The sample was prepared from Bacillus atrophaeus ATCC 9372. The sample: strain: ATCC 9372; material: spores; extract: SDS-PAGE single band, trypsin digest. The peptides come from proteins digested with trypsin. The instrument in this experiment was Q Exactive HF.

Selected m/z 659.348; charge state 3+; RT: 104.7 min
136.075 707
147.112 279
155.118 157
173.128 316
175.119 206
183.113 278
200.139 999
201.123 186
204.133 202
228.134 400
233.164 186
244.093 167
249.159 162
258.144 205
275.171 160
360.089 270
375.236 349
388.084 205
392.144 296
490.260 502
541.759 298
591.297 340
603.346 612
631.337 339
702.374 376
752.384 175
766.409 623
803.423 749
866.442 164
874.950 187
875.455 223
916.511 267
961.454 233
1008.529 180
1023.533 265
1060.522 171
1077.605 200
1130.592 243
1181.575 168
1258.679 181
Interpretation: NLDFEVKDVLTAENIQK, confident, 99%
Molecular formula: C87H142N22O30
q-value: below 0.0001
Protein match: GTP pyrophosphokinase (BATR1942_11530, A0ABM5LZJ3)
Species: Bacillus atrophaeus
Neutral mass: 1975.022 Da
Order not fixed by the main ion series: N1-L2, D3-V6, E13-I15
Identified fragments:
136.075 707 unknown
147.112 279 y1
155.118 157 unknown
173.128 316 unknown
175.119 206 unknown
183.113 278 unknown
200.139 999 a2
201.123 186 unknown
204.133 202 unknown
228.134 400 b2
233.164 186 unknown
244.093 167 int EN
249.159 162 unknown
258.144 205 y2-NH3
275.171 160 y2
360.089 270 unknown
375.236 349 unknown
388.084 205 unknown
392.144 296 int DFE
490.260 502 unknown
541.759 298 unknown
591.297 340 unknown
603.346 612 unknown
631.337 339 y5
702.374 376 y6
752.384 175 unknown
766.409 623 unknown
803.423 749 y7
866.442 164 y15-NH3^2+
874.950 187 y15^2+
875.455 223 y15^2+ iso1
916.511 267 y8
961.454 233 b8
1008.529 180 unknown
1023.533 265 unknown
1060.522 171 b9
1077.605 200 unknown
1130.592 243 y10
1181.575 168 unknown
1258.679 181 y11